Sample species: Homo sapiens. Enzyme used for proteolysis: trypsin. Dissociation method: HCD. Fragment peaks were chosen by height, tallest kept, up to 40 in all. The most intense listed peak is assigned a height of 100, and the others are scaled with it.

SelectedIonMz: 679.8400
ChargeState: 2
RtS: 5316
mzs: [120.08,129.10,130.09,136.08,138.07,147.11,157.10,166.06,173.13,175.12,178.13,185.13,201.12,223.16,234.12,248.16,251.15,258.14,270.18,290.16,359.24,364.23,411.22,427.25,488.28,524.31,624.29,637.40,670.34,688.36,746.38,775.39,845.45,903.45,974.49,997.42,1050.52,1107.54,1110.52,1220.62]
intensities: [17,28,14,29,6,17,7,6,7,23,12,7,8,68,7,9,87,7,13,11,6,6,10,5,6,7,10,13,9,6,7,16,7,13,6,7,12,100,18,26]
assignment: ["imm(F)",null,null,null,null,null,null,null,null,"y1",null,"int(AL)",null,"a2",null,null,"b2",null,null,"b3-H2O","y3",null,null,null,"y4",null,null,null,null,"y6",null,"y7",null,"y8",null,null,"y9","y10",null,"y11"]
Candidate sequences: {"HLGFQSAEEALR as its M+1 isotope": "very likely, 90%"}
Modifications: none | Monoisotopic mass: 1356.6786 Da | Backbone bonds with an ion: 9 of 11 | Protein match: Ketohexokinase (KHK, P50053) | Residues: 198-209 | Neutral mass: 1357.665 Da (M+1 peak) | Residues whose order the peaks leave open: A7-E8, A10-L11